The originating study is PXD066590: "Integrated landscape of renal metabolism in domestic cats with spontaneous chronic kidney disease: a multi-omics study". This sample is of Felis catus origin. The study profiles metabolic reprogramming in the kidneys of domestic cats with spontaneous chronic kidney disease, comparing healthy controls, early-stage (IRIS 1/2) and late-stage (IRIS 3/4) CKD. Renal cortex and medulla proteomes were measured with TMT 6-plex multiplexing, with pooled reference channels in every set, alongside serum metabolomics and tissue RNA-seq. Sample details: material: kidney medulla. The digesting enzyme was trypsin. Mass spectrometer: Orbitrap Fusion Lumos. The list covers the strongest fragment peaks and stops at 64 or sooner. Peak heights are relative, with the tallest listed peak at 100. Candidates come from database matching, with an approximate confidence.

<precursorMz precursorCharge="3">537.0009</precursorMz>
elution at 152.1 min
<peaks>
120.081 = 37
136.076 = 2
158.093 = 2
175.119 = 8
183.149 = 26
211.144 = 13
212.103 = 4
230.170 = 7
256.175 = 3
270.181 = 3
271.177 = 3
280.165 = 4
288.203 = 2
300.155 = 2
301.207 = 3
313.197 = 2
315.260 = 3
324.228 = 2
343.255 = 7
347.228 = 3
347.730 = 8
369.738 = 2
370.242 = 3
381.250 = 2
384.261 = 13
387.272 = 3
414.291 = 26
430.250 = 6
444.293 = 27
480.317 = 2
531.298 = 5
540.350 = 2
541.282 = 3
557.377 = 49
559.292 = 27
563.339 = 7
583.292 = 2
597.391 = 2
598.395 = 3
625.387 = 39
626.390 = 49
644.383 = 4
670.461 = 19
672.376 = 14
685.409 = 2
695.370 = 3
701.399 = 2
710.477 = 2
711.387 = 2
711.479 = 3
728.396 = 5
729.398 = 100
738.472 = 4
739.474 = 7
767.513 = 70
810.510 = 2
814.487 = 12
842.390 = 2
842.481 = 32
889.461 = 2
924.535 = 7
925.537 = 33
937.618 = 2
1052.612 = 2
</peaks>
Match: [TMT6plex]-AEELGLPILGVLR (0.99)
Modified residues: a TMT 6/10/11-plex tag on the N-terminus | Formula: C71[13C]4H130N17[15N]O20 | Calculated mass: 1607.9813 Da | Cleavages seen: 12 of 12 | Source protein: acetyl-CoA C-acetyltransferase (ACAA1, A0ABI7WP29) | Precursor neutral mass: 1607.981 Da | Stretches of unproven order: none
Annotation: 175.119 -> y1; 288.203 -> y2; 387.272 -> y3; 444.293 -> y4; 557.377 -> y5; 670.461 -> y6; 767.513 -> y7; 384.261 -> y7 2+; 937.618 -> y9; 301.207 -> b1; 430.250 -> b2; 559.292 -> b3; 672.376 -> b4; 729.398 -> b5; 842.481 -> b6; 1052.612 -> b8; 158.093 -> y1-NH3; 271.177 -> y2-NH3; 370.242 -> y3-NH3; 540.350 -> y5-NH3; 541.282 -> b3-H2O; 711.387 -> b5-H2O; 531.298 -> a3; 644.383 -> a4; 701.399 -> a5; 814.487 -> a6; 183.149 -> int. LP-CO; 211.144 -> int. LP; 270.181 -> int. LGV; 300.155 -> int. ELG; 324.228 -> int. LPI; 381.250 -> int. LGLP; 480.317 -> int. PILGV; 230.170 -> intact tag